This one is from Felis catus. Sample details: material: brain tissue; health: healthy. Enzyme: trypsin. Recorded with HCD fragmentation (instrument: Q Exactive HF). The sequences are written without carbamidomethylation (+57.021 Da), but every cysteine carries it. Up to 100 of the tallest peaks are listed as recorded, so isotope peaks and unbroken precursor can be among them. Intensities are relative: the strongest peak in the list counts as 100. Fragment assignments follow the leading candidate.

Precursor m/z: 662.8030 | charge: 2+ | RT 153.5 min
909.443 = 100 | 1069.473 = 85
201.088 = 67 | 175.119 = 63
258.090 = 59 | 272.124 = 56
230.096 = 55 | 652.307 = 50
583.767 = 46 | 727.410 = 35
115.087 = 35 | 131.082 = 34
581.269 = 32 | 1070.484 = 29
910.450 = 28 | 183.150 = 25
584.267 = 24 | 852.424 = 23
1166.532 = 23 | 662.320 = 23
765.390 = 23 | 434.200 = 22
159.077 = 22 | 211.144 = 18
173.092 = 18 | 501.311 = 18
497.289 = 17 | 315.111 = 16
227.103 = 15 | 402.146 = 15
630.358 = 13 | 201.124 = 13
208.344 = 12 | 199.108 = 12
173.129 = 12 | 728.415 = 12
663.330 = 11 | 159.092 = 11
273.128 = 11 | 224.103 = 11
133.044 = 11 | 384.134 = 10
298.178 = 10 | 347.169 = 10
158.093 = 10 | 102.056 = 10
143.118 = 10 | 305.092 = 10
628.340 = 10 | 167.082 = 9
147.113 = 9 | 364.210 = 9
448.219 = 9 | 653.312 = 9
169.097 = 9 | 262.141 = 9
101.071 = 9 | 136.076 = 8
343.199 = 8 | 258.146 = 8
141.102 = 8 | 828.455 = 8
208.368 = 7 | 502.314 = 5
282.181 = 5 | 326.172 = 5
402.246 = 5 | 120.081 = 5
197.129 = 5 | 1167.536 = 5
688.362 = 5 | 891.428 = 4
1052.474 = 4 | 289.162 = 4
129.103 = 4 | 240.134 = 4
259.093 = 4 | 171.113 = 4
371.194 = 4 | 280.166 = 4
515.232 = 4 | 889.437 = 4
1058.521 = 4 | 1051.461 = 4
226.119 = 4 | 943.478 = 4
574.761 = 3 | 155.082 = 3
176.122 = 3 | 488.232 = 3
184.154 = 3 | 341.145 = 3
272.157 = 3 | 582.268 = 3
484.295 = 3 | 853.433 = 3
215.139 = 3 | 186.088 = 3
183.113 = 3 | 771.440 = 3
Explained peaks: 120.081 = F immonium; 131.082 = a2; 133.044 = C(cam) immonium; 158.093 = y1-NH3; 159.077 = b2; 175.119 = y1; 176.122 = y1 iso1; 240.134 = GSL-H2O internal; 258.146 = GSL internal; 305.092 = CGS internal; 315.111 = PCG internal; 347.169 = y3; 402.146 = PCGS internal; 434.200 = y4; 515.232 = PCGSL internal; 574.761 = y11-H2O++; 581.269 = y5; 582.268 = y5 iso1; 583.767 = y11++; 584.267 = y11++ iso1; 652.307 = y6; 653.312 = y6 iso1; 765.390 = y7; 852.424 = y8; 853.433 = y8 iso1; 891.428 = y9-H2O; 909.443 = y9; 910.450 = y9 iso1; 1051.461 = y10-H2O; 1052.474 = y10-H2O iso1; 1069.473 = y10; 1070.484 = y10 iso1; 1166.532 = y11; 1167.536 = y11 iso1
Likeliest peptide: SAPCGSLAFSGDR 99%
Precursor mass error: +2.8 ppm
Intensity explained: 47%
Bond coverage: 10 of 12
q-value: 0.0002
From protein: Microtubule associated protein 1A (MAP1A, A0ABI7Z5R3)
Taxon: Felis catus
Order not shown by the fragments: S1-A2, G11-D12
Likely co-fragmented peptide: AEAVPLSTSADDTPEVLNR (3+), giving 201.088 = b2; 272.124 = b3; 289.162 = y2; 371.194 = b4; 402.246 = y3; 630.358 = y5; 727.410 = y6; 828.455 = y7